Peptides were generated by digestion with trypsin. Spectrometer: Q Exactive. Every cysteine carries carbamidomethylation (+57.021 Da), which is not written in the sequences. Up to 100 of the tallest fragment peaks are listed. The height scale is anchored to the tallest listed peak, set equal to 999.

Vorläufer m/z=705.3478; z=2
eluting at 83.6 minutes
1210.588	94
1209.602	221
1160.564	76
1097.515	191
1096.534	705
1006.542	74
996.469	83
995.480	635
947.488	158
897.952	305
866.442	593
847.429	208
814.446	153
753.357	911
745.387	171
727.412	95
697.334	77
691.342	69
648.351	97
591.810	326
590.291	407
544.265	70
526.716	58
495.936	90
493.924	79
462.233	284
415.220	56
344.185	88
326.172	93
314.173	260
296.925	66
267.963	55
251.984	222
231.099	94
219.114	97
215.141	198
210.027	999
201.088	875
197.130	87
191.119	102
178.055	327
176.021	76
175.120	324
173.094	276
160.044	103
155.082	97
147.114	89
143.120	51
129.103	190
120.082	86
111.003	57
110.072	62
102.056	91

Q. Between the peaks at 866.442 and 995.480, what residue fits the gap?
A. A gap of 129.038 fits glutamate (E), residue mass 129.043.

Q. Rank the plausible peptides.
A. AELTELYQATDR (secure)

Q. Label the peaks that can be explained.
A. 102.06 [Imm-E]; 173.09 [a2]; 175.12 [y1]; 197.13 [int LT-H2O]; 201.09 [b2]; 215.14 [int LT]; 231.10 [int TE]; 314.17 [b3]; 326.17 [int ELT-H2O]; 344.19 [int ELT]; 415.22 [b4]; 462.23 [y4]; 544.27 [b5]; 590.29 [y5]; 753.36 [y6]; 866.44 [y7]; 995.48 [y8]; 1096.53 [y9]

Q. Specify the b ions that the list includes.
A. b2, b3, b4 and b5.